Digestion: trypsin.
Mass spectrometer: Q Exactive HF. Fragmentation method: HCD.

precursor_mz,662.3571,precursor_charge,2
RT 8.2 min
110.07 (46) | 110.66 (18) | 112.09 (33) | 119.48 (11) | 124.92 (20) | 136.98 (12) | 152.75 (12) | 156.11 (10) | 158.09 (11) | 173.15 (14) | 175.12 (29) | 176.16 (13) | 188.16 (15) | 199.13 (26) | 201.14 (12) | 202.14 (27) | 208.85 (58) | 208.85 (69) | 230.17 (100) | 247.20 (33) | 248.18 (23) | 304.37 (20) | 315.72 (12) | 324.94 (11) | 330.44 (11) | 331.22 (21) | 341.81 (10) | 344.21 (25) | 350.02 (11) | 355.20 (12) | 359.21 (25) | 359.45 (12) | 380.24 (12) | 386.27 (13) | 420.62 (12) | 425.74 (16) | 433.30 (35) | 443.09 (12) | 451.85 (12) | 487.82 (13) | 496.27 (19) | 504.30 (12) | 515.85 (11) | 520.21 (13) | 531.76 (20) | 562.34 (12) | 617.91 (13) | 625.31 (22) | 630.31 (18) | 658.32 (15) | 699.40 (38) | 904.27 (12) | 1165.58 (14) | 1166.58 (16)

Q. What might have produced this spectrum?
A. [+229.1629]-EHEHEGK[+229.1629] - strong

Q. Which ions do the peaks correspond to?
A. imm(H) at 110.07, tag ion at 230.17, a1 at 331.22, b1 at 359.21, y2 at 433.30, b2 at 496.27, y3 at 562.34, b3 at 625.31, y4 at 699.40

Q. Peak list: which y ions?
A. y2, y3 and y4.

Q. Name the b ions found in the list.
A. b1, b2 and b3.

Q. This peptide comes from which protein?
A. SNW domain-containing protein 1 (SNW1, Q13573), residues 525 to 531.